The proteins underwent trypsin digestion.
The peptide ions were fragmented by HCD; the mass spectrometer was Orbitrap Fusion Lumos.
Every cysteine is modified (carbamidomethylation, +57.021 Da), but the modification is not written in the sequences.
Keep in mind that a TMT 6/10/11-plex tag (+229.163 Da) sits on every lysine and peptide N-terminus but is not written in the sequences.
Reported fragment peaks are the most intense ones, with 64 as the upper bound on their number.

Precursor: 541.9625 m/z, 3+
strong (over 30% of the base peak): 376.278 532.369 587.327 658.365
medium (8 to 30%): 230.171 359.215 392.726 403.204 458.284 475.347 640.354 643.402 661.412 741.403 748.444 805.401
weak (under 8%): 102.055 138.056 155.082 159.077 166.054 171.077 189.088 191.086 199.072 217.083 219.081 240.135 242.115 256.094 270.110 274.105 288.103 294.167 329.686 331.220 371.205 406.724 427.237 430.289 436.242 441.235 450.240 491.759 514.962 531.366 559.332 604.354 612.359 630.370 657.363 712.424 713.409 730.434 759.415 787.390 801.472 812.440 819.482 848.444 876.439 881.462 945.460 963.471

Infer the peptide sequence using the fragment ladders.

The 3+ precursor ion, m/z 541.9625, has neutral mass 1622.866 Da.

y ions read from the C-terminal end; the starting point is water plus a proton (19.018):
y1 376.278: +357.260 = K(+229.16)
y2 475.347: +99.069 = V
y3 532.369: +57.022 = G
y4 661.412: +129.043 = E
y5 748.444: +87.032 = S
y6 819.482: +71.038 = A
From the last y ion up to MH+: 804.39 = an unresolved gap

Here is the b series, read from the N-terminus and starting from a proton (1.007):
b1 359.215: +358.208 = E with the terminal +229.16
b2 458.284: +99.069 = V
b3 587.327: +129.043 = E
b4 658.365: +71.038 = A
b5 805.401: +147.036 = M(+15.99)
b6 876.439: +71.038 = A
b7 963.471: +87.032 = S

Matched peptide: EVEAM[+15.9949]ASEGVK. Calculated mass: 1622.859 Da.

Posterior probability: 0.99
Matched peaks:
658.365  b(4)
532.369  y(3)
376.278  y(1)
587.327  b(3)
661.412  y(4)
805.401  b(5)
475.347  y(2)
748.444  y(5)
458.284  b(2)
741.403  b(5)-CH4SO
230.171  tag ion
359.215  b(1)
640.354  b(4)-H2O
643.402  y(4)-H2O
819.482  y(6)
630.370  a(4)
876.439  b(6)
559.332  a(3)
199.072  internal SE-H2O
812.440  parent^2
217.083  internal SE
219.081  internal AM[+15.9949]
274.105  internal SEG
189.088  internal SE-CO
430.289  a(2)
102.055  immonium E
730.434  y(5)-H2O
159.077  internal AS
801.472  y(6)-H2O
331.220  a(1)
256.094  internal SEG-H2O
191.086  internal AM[+15.9949]-CO
945.460  b(7)-H2O
848.444  a(6)
787.390  b(5)-H2O
963.471  b(7)